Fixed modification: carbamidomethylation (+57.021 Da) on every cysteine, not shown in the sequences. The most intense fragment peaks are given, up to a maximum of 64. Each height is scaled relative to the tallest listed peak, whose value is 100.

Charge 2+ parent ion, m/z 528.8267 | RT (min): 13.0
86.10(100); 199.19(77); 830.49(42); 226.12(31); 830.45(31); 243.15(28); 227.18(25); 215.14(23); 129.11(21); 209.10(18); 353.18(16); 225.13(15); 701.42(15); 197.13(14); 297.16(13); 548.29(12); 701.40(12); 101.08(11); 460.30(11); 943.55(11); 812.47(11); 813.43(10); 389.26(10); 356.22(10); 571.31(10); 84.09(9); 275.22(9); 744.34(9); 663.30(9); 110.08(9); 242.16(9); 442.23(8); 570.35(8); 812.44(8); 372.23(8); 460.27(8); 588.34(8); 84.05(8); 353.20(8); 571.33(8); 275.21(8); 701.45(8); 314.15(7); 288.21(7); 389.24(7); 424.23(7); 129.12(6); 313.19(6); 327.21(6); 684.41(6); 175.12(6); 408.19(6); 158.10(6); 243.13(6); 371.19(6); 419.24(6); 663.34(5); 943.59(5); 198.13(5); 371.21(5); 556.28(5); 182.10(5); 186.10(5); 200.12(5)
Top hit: IIELQANKK
Estimated probability: 0.99
Other candidates: none close
Modifications: none | Chemical formula: C47H85N13O14 | Theoretical neutral mass: 1055.6339 Da | Explained intensity: 36% | Bond coverage: 7 of 8 | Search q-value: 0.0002 | Species: Helicobacter pylori | Measured neutral mass: 1055.639 Da | Residues whose order the peaks leave open: none
Peak annotations:
86.10(100) <?>; 199.19(77) <a2>; 830.49(42) <y7>; 226.12(31) <?>; 830.45(31) <?>; 243.15(28) <?>; 227.18(25) <b2>; 215.14(23) <?>; 129.11(21) <y1-H2O>; 209.10(18) <?>; 353.18(16) <?>; 225.13(15) <?>; 701.42(15) <y6>; 197.13(14) <?>; 297.16(13) <?>; 548.29(12) <?>; 701.40(12) <?>; 101.08(11) <?>; 460.30(11) <y4>; 943.55(11) <y8>; 812.47(11) <y7-H2O>; 813.43(10) <y7-NH3>; 389.26(10) <y3>; 356.22(10) <b3>; 571.31(10) <y5-NH3>; 84.09(9) <?>; 275.22(9) <?>; 744.34(9) <?>; 663.30(9) <?>; 110.08(9) <?>; 242.16(9) <?>; 442.23(8) <int. ELQA>; 570.35(8) <?>; 812.44(8) <?>; 372.23(8) <y3-NH3>; 460.27(8) <?>; 588.34(8) <y5>; 84.05(8) <?>; 353.20(8) <?>; 571.33(8) <?>; 275.21(8) <y2>; 701.45(8) <?>; 314.15(7) <int. QAN>; 288.21(7) <?>; 389.24(7) <?>; 424.23(7) <?>; 129.12(6) <?>; 313.19(6) <int. LQA>; 327.21(6) <?>; 684.41(6) <y6-NH3>; 175.12(6) <?>; 408.19(6) <?>; 158.10(6) <?>; 243.13(6) <?>; 371.19(6) <?>; 419.24(6) <?>; 663.34(5) <?>; 943.59(5) <?>; 198.13(5) <?>; 371.21(5) <?>; 556.28(5) <?>; 182.10(5) <?>; 186.10(5) <?>; 200.12(5) <?>

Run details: The sample: organism: Helicobacter pylori. Digestion was done with trypsin.